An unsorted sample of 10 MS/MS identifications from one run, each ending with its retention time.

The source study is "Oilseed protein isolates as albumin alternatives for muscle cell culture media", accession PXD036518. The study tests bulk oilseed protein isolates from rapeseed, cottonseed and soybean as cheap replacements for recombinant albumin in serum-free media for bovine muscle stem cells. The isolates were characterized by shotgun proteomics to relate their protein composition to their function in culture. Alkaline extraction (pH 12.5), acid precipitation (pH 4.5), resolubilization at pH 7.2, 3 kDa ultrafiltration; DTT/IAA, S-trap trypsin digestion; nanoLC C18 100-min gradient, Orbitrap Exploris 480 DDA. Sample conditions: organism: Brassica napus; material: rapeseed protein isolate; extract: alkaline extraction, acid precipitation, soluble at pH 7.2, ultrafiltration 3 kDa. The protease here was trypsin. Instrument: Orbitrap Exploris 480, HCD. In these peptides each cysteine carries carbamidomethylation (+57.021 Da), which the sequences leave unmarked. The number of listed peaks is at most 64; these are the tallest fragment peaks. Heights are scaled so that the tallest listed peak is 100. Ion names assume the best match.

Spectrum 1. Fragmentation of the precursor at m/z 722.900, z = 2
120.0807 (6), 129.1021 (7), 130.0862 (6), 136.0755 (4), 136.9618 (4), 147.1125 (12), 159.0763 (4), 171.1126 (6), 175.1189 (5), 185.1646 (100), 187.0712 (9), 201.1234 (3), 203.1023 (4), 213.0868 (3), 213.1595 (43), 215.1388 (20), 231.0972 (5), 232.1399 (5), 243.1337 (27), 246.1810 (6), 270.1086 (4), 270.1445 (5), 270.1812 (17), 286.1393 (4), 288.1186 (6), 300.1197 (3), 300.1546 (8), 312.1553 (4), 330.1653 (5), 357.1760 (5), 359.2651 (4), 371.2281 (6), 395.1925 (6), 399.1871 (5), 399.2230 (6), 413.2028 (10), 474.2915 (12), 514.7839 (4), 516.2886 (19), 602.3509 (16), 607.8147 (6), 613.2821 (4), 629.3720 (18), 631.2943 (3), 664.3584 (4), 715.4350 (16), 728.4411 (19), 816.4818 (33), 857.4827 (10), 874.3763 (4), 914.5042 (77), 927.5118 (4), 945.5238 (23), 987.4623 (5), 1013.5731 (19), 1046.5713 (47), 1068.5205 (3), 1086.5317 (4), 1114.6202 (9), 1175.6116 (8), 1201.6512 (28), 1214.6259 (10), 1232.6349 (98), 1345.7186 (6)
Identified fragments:
147.1125,y1
246.1810,y2
359.2651,y3
474.2915,y4
602.3509,y5
715.4350,y6
816.4818,y7
945.5238,y8
1046.5713,y9
1175.6116,y10
1232.6349,y11
1345.7186,y12
213.1595,b2
270.1812,b3
399.2230,b4
1086.5317,b10
129.1021,y1-H2O
130.0862,y1-NH3
927.5118,y8-H2O
514.7839,y9-H2O++
1214.6259,y11-H2O
607.8147,y11-H2O++
664.3584,y12-H2O++
1068.5205,b10-H2O
185.1646,a2
371.2281,a4
159.0763,int(GE-CO)
171.1126,int(LG)
187.0712,int(GE)
203.1023,int(ET-CO)
213.0868,int(ET-H2O)
215.1388,int(TL)
231.0972,int(ET)
270.1086,int(GET-H2O)
288.1186,int(GET)
300.1546,int(LGE)
357.1760,int(LQD)
Possible identities: {"VLGETETLQDLVK": "very high, 99%"}
Apparently also in the isolation window: IESTVGEVLGNIGR [z=2] - y1 175.1189, y2 232.1399, b2 243.1337, b3 330.1653, y5 516.2886, y6 629.3720, y7 728.4411, y8 857.4827, y9 914.5042, y10 1013.5731, y11 1114.6202, y12 1201.6512
Retention time: 53.0 min

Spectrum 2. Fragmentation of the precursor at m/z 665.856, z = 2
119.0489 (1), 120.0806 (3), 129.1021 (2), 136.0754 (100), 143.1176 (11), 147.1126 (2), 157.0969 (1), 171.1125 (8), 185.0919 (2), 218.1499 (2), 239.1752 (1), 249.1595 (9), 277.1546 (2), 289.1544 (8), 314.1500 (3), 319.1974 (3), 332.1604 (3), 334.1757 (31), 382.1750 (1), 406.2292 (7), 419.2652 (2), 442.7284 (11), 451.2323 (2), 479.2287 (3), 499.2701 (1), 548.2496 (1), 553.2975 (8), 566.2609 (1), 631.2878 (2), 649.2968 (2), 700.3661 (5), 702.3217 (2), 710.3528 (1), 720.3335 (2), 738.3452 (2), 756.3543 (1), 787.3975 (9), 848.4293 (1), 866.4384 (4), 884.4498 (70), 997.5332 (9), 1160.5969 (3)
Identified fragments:
147.1126,y1
218.1499,y2
319.1974,y3
406.2292,y4
553.2975,y5
700.3661,y6
787.3975,y7
884.4498,y8
442.7284,y8++
997.5332,y9
499.2701,y9++
1160.5969,y10
171.1125,b2
334.1757,b3
129.1021,y1-H2O
866.4384,y8-H2O
143.1176,a2
157.0969,int(PS-CO)
185.0919,int(PS)
249.1595,int(LY-CO)
277.1546,int(LY)
314.1500,int(PSF-H2O)
332.1604,int(PSF)
382.1750,int(SFF)
479.2287,int(PSFF)
566.2609,int(PSFFS)
120.0806,F immonium
136.0754,Y immonium
Possible identities: {"GLYLPSFFSTAK": "very high, 99%"}
Retention time: 60.0 min

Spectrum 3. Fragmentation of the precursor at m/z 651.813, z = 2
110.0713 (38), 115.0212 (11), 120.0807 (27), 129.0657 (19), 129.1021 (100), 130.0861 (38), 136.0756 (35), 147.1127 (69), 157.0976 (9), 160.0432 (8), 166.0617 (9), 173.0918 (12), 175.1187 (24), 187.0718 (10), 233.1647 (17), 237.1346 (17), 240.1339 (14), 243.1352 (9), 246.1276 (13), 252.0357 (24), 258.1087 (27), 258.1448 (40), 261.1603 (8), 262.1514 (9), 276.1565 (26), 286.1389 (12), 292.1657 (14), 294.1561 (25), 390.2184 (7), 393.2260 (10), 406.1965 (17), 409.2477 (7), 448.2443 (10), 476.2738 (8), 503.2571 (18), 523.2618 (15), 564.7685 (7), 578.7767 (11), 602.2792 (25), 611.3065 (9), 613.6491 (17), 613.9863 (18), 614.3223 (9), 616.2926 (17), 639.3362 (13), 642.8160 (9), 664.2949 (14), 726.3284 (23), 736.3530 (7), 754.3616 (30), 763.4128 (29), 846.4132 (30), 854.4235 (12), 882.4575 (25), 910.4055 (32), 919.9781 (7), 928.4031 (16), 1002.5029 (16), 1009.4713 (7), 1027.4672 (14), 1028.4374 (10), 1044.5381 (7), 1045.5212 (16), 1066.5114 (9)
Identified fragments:
147.1127,y1
276.1565,y2
476.2738,y4
639.3362,y5
754.3616,y6
882.4575,y7
1045.5212,y8
523.2618,y8++
616.2926,y10++
129.0657,b2
258.1087,b3
664.2949,b6
928.4031,b8
1027.4672,b9
129.1021,y1-H2O
130.0861,y1-NH3
258.1448,y2-H2O
736.3530,y6-H2O
578.7767,y9-H2O++
1009.4713,b9-H2O
642.8160,precursor-H2O++
187.0718,int(GE)
292.1657,int(YK)
136.0756,Y immonium
Possible identities: {"AGEYKDYTVEK": "very high, 99%"}
Retention time: 31.8 min

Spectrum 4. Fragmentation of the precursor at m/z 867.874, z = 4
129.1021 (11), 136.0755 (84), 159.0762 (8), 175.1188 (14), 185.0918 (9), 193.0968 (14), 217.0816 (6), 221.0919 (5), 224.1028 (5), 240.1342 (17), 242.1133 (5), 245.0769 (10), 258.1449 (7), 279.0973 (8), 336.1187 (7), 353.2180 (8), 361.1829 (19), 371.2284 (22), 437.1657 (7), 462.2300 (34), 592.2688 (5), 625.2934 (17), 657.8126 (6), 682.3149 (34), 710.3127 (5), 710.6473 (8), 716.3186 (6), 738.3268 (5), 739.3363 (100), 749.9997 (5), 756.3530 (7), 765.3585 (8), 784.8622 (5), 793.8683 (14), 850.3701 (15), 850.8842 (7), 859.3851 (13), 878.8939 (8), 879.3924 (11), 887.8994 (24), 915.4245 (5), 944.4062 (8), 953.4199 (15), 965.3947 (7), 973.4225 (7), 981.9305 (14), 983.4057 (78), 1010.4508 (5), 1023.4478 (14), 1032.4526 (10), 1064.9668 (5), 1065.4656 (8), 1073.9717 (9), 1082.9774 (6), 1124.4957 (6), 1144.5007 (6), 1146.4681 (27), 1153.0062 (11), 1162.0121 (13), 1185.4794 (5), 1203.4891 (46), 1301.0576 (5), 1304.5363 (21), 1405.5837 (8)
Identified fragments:
175.1188,y1
361.1829,y3
462.2300,y4
625.2934,y5
682.3149,y6
739.3363,y7
983.4057,y9
1146.4681,y10
1203.4891,y11
1304.5363,y12
1405.5837,y13
258.1449,b2
371.2284,b3
657.8126,b12++
765.3585,b14++
793.8683,b15++
859.3851,b16++
887.8994,b17++
592.2688,b17+++
953.4199,b18++
981.9305,b19++
1032.4526,b20++
1082.9774,b21++
1162.0121,b23++
1301.0576,b25++
850.3701,y8-H2O
965.3947,y9-H2O
1185.4794,y11-H2O
240.1342,b2-H2O
353.2180,b3-H2O
756.3530,b14-H2O++
784.8622,b15-H2O++
878.8939,b17-H2O++
879.3924,b17-NH3++
944.4062,b18-H2O++
973.4225,b19-NH3++
1023.4478,b20-H2O++
1073.9717,b21-H2O++
1124.4957,b22-H2O++
1153.0062,b23-H2O++
159.0762,int(GT)
193.0968,int(GY-CO)
217.0816,int(DE-CO)
221.0919,int(GY)
245.0769,int(DE)
279.0973,int(YD)
336.1187,int(GYD)
437.1657,int(TGYD)
136.0755,Y immonium
Possible identities: {"EKLPGHHDQSGQSQGMGMGTTTGYDEGGYTGER": "very high, 99%"}
Retention time: 35.5 min

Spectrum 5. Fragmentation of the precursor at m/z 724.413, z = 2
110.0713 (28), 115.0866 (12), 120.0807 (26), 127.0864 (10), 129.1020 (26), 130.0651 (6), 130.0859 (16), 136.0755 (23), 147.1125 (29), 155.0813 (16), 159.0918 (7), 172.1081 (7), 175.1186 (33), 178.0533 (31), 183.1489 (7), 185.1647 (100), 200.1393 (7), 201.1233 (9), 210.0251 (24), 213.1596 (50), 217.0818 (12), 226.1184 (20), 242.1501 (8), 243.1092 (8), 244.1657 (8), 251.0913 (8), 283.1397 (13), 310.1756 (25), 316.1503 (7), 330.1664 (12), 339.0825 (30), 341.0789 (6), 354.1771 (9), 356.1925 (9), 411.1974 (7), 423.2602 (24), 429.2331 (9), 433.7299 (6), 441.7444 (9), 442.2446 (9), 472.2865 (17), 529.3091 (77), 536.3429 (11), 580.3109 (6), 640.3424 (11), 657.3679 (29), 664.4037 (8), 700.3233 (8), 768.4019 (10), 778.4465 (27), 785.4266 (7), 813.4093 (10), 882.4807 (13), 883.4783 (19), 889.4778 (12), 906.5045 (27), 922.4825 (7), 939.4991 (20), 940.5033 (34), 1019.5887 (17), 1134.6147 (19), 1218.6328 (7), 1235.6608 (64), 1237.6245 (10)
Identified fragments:
147.1125,y1
310.1756,y2
423.2602,y3
536.3429,y4
664.4037,y5
778.4465,y6
906.5045,y7
1019.5887,y8
1134.6147,y9
1235.6608,y10
213.1596,b2
429.2331,b4
129.1020,y1-H2O
130.0859,y1-NH3
889.4778,y7-NH3
1218.6328,y10-NH3
185.1647,a2
316.1503,int(VTD)
330.1664,int(TDL)
356.1925,int(LQN)
136.0755,Y immonium
Possible identities: {"LVTDLQNQILYK": "very high, 99%"}
Retention time: 50.5 min

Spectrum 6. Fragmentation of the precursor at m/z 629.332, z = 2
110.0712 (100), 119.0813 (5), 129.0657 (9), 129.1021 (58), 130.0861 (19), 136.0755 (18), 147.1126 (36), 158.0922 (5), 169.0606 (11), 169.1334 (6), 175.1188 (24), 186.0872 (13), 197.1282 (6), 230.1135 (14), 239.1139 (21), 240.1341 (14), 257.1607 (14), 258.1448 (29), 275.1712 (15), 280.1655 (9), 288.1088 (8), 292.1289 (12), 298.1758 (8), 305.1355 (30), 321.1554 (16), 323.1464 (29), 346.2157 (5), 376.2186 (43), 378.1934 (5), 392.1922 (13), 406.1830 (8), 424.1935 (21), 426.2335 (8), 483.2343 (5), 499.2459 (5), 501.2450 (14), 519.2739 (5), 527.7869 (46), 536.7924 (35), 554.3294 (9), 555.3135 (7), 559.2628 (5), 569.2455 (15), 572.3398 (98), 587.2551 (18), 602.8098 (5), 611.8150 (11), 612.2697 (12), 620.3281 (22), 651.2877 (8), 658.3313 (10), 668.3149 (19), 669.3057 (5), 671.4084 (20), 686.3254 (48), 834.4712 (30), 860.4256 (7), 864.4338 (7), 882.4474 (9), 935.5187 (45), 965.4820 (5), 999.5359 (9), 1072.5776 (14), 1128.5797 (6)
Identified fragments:
147.1126,y1
275.1712,y2
376.2186,y3
572.3398,y5
671.4084,y6
834.4712,y7
935.5187,y8
1072.5776,y9
536.7924,y9++
186.0872,b2
323.1464,b3
424.1935,b4
587.2551,b5
686.3254,b6
392.1922,b7++
882.4474,b8
129.1021,y1-H2O
130.0861,y1-NH3
257.1607,y2-H2O
258.1448,y2-NH3
554.3294,y5-H2O
555.3135,y5-NH3
527.7869,y9-H2O++
169.0606,b2-NH3
305.1355,b3-H2O
406.1830,b4-H2O
569.2455,b5-H2O
668.3149,b6-H2O
864.4338,b8-H2O
965.4820,b9-H2O
158.0922,a2
559.2628,a5
658.3313,a6
620.3281,precursor-H2O++
169.1334,int(VP-CO)
197.1282,int(VP)
230.1135,int(TQ)
239.1139,int(HT)
280.1655,int(PVT-H2O)
298.1758,int(PVT)
426.2335,int(PVTQ)
501.2450,int(HTYV)
110.0712,H immonium
136.0755,Y immonium
Possible identities: {"GQHTYVPVTQK": "very high, 99%"}
Retention time: 31.3 min

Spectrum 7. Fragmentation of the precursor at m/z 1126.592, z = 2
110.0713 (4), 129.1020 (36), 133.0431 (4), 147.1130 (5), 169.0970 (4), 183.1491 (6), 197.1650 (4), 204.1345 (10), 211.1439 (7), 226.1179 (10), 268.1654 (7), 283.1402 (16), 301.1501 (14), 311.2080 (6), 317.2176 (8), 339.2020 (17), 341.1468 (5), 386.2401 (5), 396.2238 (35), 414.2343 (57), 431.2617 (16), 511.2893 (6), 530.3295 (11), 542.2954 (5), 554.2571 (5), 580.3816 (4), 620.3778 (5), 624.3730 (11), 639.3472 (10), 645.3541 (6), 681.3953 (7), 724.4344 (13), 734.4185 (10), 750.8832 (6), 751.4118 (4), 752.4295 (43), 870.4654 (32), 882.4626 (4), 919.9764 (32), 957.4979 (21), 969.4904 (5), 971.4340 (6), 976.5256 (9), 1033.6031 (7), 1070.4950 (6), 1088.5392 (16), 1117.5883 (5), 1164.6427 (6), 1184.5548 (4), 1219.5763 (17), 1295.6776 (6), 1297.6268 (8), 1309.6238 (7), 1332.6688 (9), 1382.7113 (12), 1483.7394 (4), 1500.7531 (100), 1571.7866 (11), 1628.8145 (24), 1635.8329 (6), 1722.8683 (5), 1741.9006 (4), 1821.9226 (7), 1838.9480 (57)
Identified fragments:
147.1130,y1
204.1345,y2
317.2176,y3
431.2617,y4
530.3295,y5
645.3541,y6
870.4654,y8
957.4979,y9
1088.5392,y10
1219.5763,y11
1332.6688,y12
1500.7531,y14
750.8832,y14++
1571.7866,y15
1628.8145,y16
1741.9006,y17
1838.9480,y18
919.9764,y18++
976.5256,y19++
301.1501,b3
414.2343,b4
511.2893,b5
624.3730,b6
681.3953,b7
752.4295,b8
1033.6031,b11
1164.6427,b12
1295.6776,b13
1382.7113,b14
1722.8683,b17
1821.9226,b18
129.1020,y1-H2O
1483.7394,y14-NH3
283.1402,b3-H2O
396.2238,b4-H2O
734.4185,b8-H2O
639.3472,b13-H2O++
386.2401,a4
724.4344,a8
1117.5883,precursor-H2O++
169.0970,int(AP)
183.1491,int(LP-CO)
211.1439,int(LP)
226.1179,int(PQ)
268.1654,int(PLG)
339.2020,int(PLGA)
341.1468,int(PQD)
554.2571,int(PQDVN)
Possible identities: {"GDKLPLGAPALMMSPQDVNIGK": "very high, 99%"}
Retention time: 55.5 min

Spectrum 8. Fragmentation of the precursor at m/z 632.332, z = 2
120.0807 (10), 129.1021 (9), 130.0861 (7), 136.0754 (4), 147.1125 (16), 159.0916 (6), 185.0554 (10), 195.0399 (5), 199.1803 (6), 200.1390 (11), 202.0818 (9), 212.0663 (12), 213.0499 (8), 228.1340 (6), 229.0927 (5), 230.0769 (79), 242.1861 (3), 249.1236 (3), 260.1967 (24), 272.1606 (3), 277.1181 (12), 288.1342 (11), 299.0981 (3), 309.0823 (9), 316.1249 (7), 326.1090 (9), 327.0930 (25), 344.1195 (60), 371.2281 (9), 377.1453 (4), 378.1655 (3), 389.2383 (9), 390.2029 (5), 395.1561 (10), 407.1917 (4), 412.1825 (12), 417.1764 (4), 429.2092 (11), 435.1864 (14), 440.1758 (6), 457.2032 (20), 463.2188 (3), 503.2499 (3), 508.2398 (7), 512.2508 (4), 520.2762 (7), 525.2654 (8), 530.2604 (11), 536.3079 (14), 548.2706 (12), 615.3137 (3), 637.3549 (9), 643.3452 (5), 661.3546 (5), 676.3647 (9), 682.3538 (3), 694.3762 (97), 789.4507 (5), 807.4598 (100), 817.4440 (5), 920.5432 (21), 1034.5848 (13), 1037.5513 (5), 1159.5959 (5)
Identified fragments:
147.1125,y1
260.1967,y2
389.2383,y3
536.3079,y4
637.3549,y5
694.3762,y6
807.4598,y7
920.5432,y8
1034.5848,y9
230.0769,b2
344.1195,b3
457.2032,b4
129.1021,y1-H2O
130.0861,y1-NH3
242.1861,y2-H2O
371.2281,y3-H2O
676.3647,y6-H2O
789.4507,y7-H2O
212.0663,b2-H2O
213.0499,b2-NH3
326.1090,b3-H2O
327.0930,b3-NH3
440.1758,b4-NH3
202.0818,a2
316.1249,a3
429.2092,a4
200.1390,int(NL-CO)
228.1340,int(NL)
229.0927,int(NN)
249.1236,int(TF)
272.1606,int(LGT)
277.1181,int(FE)
378.1655,int(TFE)
390.2029,int(FEL)
435.1864,int(GTFE)
120.0807,F immonium
Possible identities: {"DNNLLGTFELK": "very high, 99%"}
Retention time: 59.4 min

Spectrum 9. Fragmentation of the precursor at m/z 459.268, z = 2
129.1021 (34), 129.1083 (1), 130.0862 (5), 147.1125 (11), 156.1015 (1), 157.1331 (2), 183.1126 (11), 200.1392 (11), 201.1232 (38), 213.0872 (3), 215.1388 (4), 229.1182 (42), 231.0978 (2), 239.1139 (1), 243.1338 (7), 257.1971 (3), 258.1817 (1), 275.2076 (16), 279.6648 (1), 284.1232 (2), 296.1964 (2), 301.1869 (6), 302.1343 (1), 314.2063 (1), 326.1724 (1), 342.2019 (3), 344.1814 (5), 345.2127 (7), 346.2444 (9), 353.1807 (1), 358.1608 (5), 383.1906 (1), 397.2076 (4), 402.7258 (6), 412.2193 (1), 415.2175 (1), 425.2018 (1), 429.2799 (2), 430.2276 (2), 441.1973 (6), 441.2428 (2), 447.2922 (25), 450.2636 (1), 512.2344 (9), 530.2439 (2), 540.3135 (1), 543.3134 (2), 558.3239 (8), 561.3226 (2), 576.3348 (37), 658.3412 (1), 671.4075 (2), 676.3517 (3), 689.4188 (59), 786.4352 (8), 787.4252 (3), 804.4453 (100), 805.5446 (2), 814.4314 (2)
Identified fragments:
147.1125,y1
275.2076,y2
346.2444,y3
447.2922,y4
576.3348,y5
689.4188,y6
345.2127,y6++
804.4453,y7
402.7258,y7++
229.1182,b2
342.2019,b3
129.1021,y1-H2O
130.0862,y1-NH3
257.1971,y2-H2O
258.1817,y2-NH3
429.2799,y4-H2O
558.3239,y5-H2O
279.6648,y5-H2O++
671.4075,y6-H2O
786.4352,y7-H2O
787.4252,y7-NH3
201.1232,a2
314.2063,a3
450.2636,precursor-H2O++
200.1392,int(AK)
213.0872,int(ET-H2O)
215.1388,int(IE-CO)
231.0978,int(ET)
243.1338,int(IE)
284.1232,int(ETA-H2O)
301.1869,int(TAK)
302.1343,int(ETA)
326.1724,int(IET-H2O)
344.1814,int(IET)
358.1608,int(DIE)
415.2175,int(IETA)
430.2276,int(ETAK)
Possible identities: {"IDIETAKK": "very high, 99%"}
Retention time: 31.1 min

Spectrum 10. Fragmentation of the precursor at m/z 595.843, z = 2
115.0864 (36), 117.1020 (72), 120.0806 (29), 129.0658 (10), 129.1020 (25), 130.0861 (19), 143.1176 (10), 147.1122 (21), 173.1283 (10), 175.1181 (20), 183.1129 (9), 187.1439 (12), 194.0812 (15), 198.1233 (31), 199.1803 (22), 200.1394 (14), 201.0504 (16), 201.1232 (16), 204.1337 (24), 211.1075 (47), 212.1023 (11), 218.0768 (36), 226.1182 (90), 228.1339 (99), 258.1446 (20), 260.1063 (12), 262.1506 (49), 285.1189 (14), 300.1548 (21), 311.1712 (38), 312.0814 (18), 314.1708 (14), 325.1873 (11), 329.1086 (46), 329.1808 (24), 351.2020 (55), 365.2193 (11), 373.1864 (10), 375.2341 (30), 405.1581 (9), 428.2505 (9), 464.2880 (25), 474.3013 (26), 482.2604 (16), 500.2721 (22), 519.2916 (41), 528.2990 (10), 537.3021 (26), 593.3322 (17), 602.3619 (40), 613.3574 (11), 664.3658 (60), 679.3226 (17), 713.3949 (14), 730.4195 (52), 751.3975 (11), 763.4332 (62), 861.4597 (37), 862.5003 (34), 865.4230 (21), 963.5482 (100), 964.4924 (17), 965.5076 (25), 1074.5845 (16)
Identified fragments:
147.1122,y1
204.1337,y2
351.2020,y3
464.2880,y4
593.3322,y5
664.3658,y6
763.4332,y7
862.5003,y8
963.5482,y9
228.1339,b2
329.1808,b3
428.2505,b4
129.1020,y1-H2O
130.0861,y1-NH3
1074.5845,y10-NH3
537.3021,y10-H2O++
211.1075,b2-NH3
311.1712,b3-H2O
200.1394,a2
173.1283,int(TV-CO)
183.1129,int(TV-H2O)
201.1232,int(TV)
300.1548,int(VAE)
314.1708,int(AEI)
120.0806,F immonium
Possible identities: {"VQTVVAEIFGK": "very high, 99%"}
Retention time: 53.6 min